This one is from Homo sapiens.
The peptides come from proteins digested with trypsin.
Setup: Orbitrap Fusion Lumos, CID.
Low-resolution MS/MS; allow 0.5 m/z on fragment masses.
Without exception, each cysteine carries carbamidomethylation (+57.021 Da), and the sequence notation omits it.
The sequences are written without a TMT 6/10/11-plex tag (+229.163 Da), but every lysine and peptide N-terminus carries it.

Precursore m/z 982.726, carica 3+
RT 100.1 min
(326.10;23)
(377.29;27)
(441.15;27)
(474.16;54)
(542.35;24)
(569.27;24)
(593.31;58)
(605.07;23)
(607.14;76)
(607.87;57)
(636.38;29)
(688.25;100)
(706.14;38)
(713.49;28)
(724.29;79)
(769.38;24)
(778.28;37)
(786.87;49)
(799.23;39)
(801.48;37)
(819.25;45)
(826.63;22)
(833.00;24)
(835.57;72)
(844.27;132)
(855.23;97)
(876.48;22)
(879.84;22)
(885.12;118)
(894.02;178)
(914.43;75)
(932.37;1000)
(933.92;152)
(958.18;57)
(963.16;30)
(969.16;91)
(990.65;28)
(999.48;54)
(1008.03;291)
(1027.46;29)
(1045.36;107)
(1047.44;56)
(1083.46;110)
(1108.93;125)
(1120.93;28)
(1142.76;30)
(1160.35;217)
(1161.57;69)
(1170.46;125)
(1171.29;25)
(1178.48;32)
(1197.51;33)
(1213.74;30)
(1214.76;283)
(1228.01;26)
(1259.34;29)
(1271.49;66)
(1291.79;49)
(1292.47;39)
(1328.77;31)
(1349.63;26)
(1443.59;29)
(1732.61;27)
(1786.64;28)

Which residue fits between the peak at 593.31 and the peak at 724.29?
A residue mass of 131.04, that of methionine (M), matches the observed gap of 130.98.

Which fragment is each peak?
b1 = 377.29, y5-H2O = 474.16, b3 = 593.31, y6 = 607.14, y7-H2O = 688.25, y7 = 706.14, b4 = 724.29, b12^2 = 786.87, b13^2 = 844.27, b5 = 855.23, b14-H2O^2 = 885.12, b14^2 = 894.02, y9-H2O = 914.43, y9 = 932.37, b6 = 969.16, b16^2 = 1008.03, y10-H2O = 1027.46, y10 = 1045.36, b17-H2O^2 = 1047.44, b7 = 1083.46, b18^2 = 1120.93, y11 = 1160.35, b19^2 = 1170.46, b8-NH3 = 1197.51, b8 = 1214.76, b20^2 = 1228.01, y12 = 1259.34, b9 = 1271.49, b23^2 = 1349.63, b11 = 1443.59, y17 = 1732.61, b14 = 1786.64

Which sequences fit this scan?
FSEMMNNMGGDEDVDLPEVDGADDD [secure]

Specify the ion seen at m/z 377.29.
The identity of the m/z 377.29 peak is b1: the first residue (F), charge 1+.

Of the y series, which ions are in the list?
y6, y7, y9, y10, y11, y12 and y17.

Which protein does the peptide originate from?
Prostaglandin E synthase 3 (PTGES3, Q15185), residues 123 to 147.

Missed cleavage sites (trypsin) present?
There are none.